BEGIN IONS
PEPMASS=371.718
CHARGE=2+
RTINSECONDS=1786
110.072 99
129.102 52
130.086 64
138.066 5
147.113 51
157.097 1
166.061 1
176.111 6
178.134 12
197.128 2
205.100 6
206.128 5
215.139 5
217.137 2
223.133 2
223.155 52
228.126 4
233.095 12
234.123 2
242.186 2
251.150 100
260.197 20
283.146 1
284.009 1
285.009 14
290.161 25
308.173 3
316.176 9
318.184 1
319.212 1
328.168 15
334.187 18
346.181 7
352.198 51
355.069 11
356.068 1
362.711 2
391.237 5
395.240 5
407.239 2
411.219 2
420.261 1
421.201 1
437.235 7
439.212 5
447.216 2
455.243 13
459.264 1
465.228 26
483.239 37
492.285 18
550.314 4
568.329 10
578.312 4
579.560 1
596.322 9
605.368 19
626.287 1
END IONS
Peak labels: {"y1 +K": 147.113, "y2 +I": 260.197, "y3 +M": 391.237, "y4 +T": 492.285, "y5 +L": 605.368, "b2 +HL": 251.150, "b3 +T": 352.198, "b4 +M": 483.239, "b5 +I": 596.322, "y1-H2O": 129.102, "y1-NH3": 130.086, "y2-H2O": 242.186, "b3-H2O": 334.187, "b4-H2O": 465.228, "b5-H2O": 578.312, "a2": 223.155, "a4": 455.243, "a5": 568.329, "p-H2O++": 362.711, "int. LT-H2O": 197.128, "int. TM-CO": 205.100, "int. LT": 215.139, "int. TM": 233.095, "int. LTM-H2O": 328.168, "int. LTM": 346.181, "int. LTMI": 459.264, "imm. H": 110.072}
Best candidate: HLTMIK
P(correct): 98%
Alternative assignments: none found
Chemical formula: C33H59N9O8S; Taxon: Homo sapiens; Observed mass: 741.421 Da

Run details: The sample analysed here came from Homo sapiens. The protein sample was treated with trypsin for digestion. The data were collected using HCD fragmentation.